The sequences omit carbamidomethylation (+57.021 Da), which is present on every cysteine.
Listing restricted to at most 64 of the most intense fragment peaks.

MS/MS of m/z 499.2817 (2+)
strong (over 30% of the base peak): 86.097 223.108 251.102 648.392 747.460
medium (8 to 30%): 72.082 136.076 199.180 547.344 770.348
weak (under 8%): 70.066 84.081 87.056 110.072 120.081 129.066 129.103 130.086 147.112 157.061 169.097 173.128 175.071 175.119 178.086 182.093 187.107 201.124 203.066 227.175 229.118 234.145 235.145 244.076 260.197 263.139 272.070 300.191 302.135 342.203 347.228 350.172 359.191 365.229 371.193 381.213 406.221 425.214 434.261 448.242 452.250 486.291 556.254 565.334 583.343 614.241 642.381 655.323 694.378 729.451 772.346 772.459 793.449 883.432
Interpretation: SYVTLSSLK
How sure: 0.99
Modified residues: none
Molecular formula: C45H76N10O15
Theoretical neutral mass: 996.5492 Da
Precursor error: -0.3 ppm
Share of listed intensity explained: 73%
Organism: Homo sapiens
Observed mass: 996.549 Da
Stretches of unproven order: S1-Y2
Peak assignments:
V immonium	72.082
K-NH3 immonium	84.081
L/I immonium	86.097
y1-H2O+	129.103
y1-NH3+	130.086
Y immonium	136.076
y1+	147.112
int(SS-H2O)	157.061
int(VT-CO)	173.128
int(SS)	175.071
int(VT)	201.124
a2+	223.108
int(YV-CO)	235.145
b2+	251.102
y2+	260.197
int(YV)	263.139
y3+	347.228
b3+	350.172
y7-H2O++	365.229
y4+	434.261
y5+	547.344
y6+	648.392
y7-H2O+	729.451
y7+	747.460

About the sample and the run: Organism(s): Homo sapiens. Sample conditions: strain: U2OS; treatment: hydroxyurea; time: 2 h; extract: His10-SUMO-2 conjugate purification (denaturing). Proteins were subjected to digestion with trypsin. Ions fragmented via HCD.